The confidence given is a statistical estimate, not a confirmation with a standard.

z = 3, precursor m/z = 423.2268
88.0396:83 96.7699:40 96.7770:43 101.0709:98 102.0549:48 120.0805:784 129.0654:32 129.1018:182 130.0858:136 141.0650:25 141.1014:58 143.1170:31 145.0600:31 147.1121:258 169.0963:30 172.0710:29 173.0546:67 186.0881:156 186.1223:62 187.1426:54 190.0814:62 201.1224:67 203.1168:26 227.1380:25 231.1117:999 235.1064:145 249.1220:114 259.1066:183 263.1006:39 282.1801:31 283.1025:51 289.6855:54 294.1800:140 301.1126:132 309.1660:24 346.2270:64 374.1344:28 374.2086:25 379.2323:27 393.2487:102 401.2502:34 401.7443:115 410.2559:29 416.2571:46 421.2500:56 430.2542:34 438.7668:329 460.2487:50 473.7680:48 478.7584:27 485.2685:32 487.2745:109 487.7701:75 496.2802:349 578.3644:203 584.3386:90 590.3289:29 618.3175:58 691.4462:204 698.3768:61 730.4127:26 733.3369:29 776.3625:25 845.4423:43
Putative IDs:
1. EFDGQIK[Carbamidomethyl]VFK (prob. 0.90)
Theoretical neutral mass: 1266.6608 Da; Error: -1.8 ppm; Explained intensity: 64%; Bond coverage: 8 of 9; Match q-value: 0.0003; Precursor neutral mass: 1266.659 Da; Residues the ladder does not order: E1-F2
Assignments: Imm-D 88.0396, Imm-Q 101.0709, a1 102.0549, Imm-F 120.0805, y1-18 129.1018, y1-17 130.0858, int DG-28 145.0600, y1 147.1121, int DG 173.0546, int GQ 186.0881, int FD-28 235.1064, a2 249.1220, b2-18 259.1066, int FD 263.1006, y4^2 289.6855, y2 294.1800, int DGQ 301.1126, y5^2 346.2270, b3-18 374.1344, y3 393.2487, y6-17^2 401.7443, y6^2 410.2559, y7-17^2 430.2542, y7^2 438.7668, y8-18^2 487.2745, y8-17^2 487.7701, y8^2 496.2802, y4 578.3644, y5 691.4462

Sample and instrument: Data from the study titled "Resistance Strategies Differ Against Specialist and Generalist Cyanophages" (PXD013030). Sample details: organism: Synechococcus; treatment: cyanophage infection. Proteins were digested with trypsin. Setup: Q Exactive, HCD.